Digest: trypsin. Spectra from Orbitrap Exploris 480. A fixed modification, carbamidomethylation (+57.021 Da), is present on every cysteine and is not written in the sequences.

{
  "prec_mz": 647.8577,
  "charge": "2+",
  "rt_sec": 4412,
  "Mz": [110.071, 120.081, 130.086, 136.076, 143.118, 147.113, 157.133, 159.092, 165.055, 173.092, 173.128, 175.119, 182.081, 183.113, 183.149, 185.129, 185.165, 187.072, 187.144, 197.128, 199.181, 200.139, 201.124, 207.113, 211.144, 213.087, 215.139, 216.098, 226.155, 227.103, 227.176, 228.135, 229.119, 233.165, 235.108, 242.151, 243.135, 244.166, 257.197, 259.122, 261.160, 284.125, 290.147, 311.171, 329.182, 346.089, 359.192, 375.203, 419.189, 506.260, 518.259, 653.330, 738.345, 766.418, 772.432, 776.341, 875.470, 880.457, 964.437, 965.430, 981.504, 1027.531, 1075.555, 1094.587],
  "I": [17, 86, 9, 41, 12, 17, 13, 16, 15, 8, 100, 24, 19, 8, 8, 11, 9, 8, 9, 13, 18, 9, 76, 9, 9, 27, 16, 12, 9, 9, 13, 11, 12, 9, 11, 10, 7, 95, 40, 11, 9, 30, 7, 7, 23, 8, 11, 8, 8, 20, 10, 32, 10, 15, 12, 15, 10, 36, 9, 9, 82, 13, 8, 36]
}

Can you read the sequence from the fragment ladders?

At charge 2+, a precursor m/z of 647.8577 gives a neutral mass of 1293.701 Da.

Series: y; read from: C-terminus; start: water plus a proton (19.018):
y1 147.113: +128.095 = K
y2 244.166: +97.053 = P
y3 359.192: +115.026 = D
y4 506.260: +147.068 = F
y5 653.330: +147.070 = F
y6 766.418: +113.088 = L/I
y7 880.457: +114.039 = N
y8 981.504: +101.047 = T
y9 1094.587: +113.083 = L/I
Subtract the last y ion from the whole peptide (MH+): 200.12 = a gap that may be L/I + S, or T + V (this step gives no order)

Together the steps give [200.12 Da]LTNLFFDPK, with each open stretch written as its mass. Mass does not tell L from I, so L stands for either.

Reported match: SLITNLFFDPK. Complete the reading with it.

The gap of 200.12 is SL, calculated 200.116.
Total: 1293.697 Da calculated, 1293.701 Da from the precursor.

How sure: high
Assigned peaks:
| m/z | ion |
|---|---|
| 147.113 | y(1) |
| 244.166 | y(2) |
| 359.192 | y(3) |
| 506.260 | y(4) |
| 653.330 | y(5) |
| 766.418 | y(6) |
| 880.457 | y(7) |
| 981.504 | y(8) |
| 1094.587 | y(9) |
| 201.124 | b(2) |
| 130.086 | y(1)-NH3 |
| 226.155 | y(2)-H2O |
| 183.113 | b(2)-H2O |
| 173.128 | a(2) |
| 187.144 | internal IT-CO |
| 197.128 | internal IT-H2O |
| 199.181 | internal LI-CO |
| 200.139 | internal NL-CO |
| 213.087 | internal DP |
| 215.139 | internal IT |
| 216.098 | internal TN |
| 227.176 | internal LI |
| 228.135 | internal NL |
| 233.165 | internal LF-CO |
| 261.160 | internal LF |
| 311.171 | internal ITN-H2O |
| 329.182 | internal ITN |
| 375.203 | internal NLF |
| 120.081 | imm F |